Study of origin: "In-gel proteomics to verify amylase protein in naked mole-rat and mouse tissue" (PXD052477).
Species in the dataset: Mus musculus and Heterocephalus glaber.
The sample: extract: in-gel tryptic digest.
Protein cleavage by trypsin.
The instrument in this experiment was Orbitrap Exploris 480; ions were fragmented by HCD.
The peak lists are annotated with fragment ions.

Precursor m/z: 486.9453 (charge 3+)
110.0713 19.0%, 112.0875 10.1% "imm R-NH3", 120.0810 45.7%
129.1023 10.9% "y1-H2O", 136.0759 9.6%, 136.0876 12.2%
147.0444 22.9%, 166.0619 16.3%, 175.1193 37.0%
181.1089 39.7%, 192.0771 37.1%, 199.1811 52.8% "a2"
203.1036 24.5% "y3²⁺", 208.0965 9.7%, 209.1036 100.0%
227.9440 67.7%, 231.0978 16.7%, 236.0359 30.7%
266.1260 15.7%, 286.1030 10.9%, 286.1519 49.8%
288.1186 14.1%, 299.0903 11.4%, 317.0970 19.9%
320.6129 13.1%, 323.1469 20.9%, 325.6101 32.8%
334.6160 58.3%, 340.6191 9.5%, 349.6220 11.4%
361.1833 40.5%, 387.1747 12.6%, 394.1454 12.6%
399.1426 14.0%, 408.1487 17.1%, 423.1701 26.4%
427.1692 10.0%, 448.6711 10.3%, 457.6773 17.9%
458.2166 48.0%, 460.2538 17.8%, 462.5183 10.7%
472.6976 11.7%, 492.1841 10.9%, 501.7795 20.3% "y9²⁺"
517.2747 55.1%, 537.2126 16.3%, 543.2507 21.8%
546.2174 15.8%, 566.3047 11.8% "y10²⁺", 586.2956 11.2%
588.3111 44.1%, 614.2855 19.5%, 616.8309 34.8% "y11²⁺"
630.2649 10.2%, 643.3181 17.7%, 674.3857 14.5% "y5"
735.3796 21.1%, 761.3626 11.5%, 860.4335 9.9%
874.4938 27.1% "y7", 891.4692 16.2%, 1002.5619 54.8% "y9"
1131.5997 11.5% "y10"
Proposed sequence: IITEGASILRQ[Deamidated]EK
Confidence in the match: 0.95
Other contenders: -
Modifications: deamidation on Q11
Chemical formula: C63H111N17O22
Error: +3.5 ppm
Matched intensity: 18%
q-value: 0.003